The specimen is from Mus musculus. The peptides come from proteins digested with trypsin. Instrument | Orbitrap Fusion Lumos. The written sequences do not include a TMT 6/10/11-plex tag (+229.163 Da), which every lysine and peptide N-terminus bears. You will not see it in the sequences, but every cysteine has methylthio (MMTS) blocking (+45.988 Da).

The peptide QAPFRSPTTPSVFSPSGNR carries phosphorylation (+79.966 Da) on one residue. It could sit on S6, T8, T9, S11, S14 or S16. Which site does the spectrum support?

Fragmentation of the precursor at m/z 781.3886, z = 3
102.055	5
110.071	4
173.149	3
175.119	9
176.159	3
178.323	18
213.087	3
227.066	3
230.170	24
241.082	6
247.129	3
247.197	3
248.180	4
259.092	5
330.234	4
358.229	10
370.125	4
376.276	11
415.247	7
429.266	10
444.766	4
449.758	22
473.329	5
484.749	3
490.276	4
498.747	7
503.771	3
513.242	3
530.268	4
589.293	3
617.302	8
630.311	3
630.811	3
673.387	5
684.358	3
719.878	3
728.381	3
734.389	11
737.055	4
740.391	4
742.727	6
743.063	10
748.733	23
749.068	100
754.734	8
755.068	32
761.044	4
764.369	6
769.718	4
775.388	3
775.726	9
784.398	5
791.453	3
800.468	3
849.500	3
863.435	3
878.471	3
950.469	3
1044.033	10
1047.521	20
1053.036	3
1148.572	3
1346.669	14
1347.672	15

Localization to S6 is in line with b6++ at 498.747 and y13+ at 1346.669; localization to T8 is not. The signal assigned to b6++ at 498.747, y11+ at 1148.572 and y13+ at 1346.669 is compatible with S6 and not with T9. There is a fit between b6++ at 498.747, y10+ at 1047.521 and y13+ at 1346.669 and S6, and none between b6++ at 498.747, y10+ at 1047.521 and y13+ at 1346.669 and S11. The position is S6, as in QAPFRS(ph)PTTPSVFSPSGNR.

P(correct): 0.99
Identified fragments: 175.119 -> y1+; 230.170 -> whole tag; 330.234 -> a1+; 358.229 -> b1+; 415.247 -> b5++; 429.266 -> b2+; 449.758 -> b6-H3PO4++; 498.747 -> b6++; 513.242 -> y5-NH3+; 530.268 -> y5+; 617.302 -> y6+; 673.387 -> b4+; 748.733 -> parent-H3PO4+++; 764.369 -> y7+; 775.388 -> parent-H2O+++; 863.435 -> y8+; 950.469 -> y9+; 1047.521 -> y10+; 1148.572 -> y11+; 1346.669 -> y13+; 1347.672 -> y13+ isotope